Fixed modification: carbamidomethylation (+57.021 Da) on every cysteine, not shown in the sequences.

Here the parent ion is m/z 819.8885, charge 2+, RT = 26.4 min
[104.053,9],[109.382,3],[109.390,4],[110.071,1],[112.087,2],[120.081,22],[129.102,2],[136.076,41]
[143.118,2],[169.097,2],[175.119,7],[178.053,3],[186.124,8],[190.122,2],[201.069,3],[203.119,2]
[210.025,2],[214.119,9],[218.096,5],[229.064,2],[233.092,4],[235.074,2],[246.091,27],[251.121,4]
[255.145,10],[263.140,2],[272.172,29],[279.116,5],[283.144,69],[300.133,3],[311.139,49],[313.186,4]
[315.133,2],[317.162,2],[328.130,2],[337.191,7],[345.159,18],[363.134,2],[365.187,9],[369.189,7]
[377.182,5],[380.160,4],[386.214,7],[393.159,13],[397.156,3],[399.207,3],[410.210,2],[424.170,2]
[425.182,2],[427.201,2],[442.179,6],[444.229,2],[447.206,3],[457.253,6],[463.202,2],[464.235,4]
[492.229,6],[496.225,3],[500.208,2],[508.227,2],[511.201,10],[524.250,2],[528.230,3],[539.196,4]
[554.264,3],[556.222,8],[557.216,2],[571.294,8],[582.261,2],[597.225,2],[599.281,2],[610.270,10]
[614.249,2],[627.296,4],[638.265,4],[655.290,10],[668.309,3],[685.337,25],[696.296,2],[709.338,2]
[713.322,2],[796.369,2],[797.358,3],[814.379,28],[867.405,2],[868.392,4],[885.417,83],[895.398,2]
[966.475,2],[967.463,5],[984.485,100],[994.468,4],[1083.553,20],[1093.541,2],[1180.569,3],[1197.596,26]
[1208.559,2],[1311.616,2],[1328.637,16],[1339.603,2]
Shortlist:
1. YFMNVVAENNANPR - 99%
Modifications: none | Elemental formula: C71H107N21O22S | Error: +0.3 ppm | Explained intensity: 84% | Backbone bonds with an ion: 12 of 13 | Stretches of unproven order: Y1-F2
Ion assignments: 984.485 [y9], 885.417 [y8], 283.144 [a2], 311.139 [b2], 136.076 [immonium Y], 272.172 [y2], 814.379 [y7], 246.091 [internal-MN], 1197.596 [y11], 685.337 [y6], 120.081 [immonium F], 1083.553 [y10], 345.159 [internal-MNV], 1328.637 [y12], 393.159 [internal-FMN], 655.290 [b5], 255.145 [y2-NH3], 104.053 [immonium M], 214.119 [internal-NV], 556.222 [b4], 186.124 [internal-NV-CO], 571.294 [y5], 386.214 [y3], 369.189 [y3-NH3], 175.119 [y1], 457.253 [y4], 492.229 [internal-FMNV], 442.179 [b3], 279.116 [internal-FM], 967.463 [y9-NH3], 218.096 [internal-MN-CO], 539.196 [b4-NH3], 627.296 [a5], 868.392 [y8-NH3], 638.265 [b5-NH3], 313.186 [internal-NVV], 251.121 [internal-FM-CO], 1180.569 [y11-NH3], 668.309 [y6-NH3], 528.230 [a4], 797.358 [y7-NH3], 554.264 [y5-NH3], 796.369 [y7-H2O], 1311.616 [y12-NH3], 315.133 [internal-AEN], 424.170 [b3-H2O], 867.405 [y8-H2O], 966.475 [y9-H2O], 444.229 [internal-MNVV], 112.087 [immonium R-NH3]

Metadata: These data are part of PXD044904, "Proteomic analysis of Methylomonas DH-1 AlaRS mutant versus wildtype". The sample derives from Methylomonas sp. The sample: strain: DH-1; material: cells; medium: nitrate mineral salts medium with 20% methane. Enzyme used for proteolysis: trypsin. Mass spectrometer Q Exactive Plus, fragmentation HCD.